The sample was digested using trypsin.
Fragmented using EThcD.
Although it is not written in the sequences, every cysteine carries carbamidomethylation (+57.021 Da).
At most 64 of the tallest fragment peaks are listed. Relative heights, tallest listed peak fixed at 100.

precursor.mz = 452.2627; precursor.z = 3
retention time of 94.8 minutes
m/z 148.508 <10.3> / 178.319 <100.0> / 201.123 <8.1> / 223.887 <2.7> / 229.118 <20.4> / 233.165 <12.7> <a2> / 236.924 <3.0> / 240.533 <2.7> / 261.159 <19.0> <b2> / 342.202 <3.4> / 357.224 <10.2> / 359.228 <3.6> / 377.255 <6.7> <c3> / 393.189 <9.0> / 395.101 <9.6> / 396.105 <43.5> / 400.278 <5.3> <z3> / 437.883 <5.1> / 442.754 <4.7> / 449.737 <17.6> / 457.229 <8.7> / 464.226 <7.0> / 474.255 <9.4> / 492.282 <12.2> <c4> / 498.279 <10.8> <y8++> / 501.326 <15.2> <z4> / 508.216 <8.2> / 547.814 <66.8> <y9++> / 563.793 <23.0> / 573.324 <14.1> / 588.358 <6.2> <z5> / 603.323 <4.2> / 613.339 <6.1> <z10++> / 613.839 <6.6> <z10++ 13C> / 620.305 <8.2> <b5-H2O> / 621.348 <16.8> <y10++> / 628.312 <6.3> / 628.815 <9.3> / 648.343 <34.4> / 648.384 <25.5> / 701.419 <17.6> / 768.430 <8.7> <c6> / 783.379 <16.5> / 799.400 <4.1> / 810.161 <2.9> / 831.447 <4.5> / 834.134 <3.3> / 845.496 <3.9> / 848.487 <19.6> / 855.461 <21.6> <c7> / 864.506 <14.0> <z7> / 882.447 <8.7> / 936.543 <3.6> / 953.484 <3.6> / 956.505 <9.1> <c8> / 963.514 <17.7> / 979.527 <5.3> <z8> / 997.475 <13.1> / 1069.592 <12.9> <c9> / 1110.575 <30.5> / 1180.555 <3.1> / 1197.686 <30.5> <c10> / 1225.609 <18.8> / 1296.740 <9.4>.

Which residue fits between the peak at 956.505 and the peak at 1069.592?
Here the gap is 113.087, a match for leucine or isoleucine (L/I) with its residue mass of 113.084.

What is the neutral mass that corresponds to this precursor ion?
Using (m/z − 1.00728) × 3, the mass is 1353.766 Da.

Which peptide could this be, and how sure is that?
LFVDYLSTLKR
Confidence: 0.99

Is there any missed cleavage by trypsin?
Yes, 1; the enzyme did not cut after K10.

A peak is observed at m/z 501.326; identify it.
m/z 501.326 is assigned as z4, that is, the last 4 residues (TLKR), charge 1+.

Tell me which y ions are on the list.
y8, y9 and y10.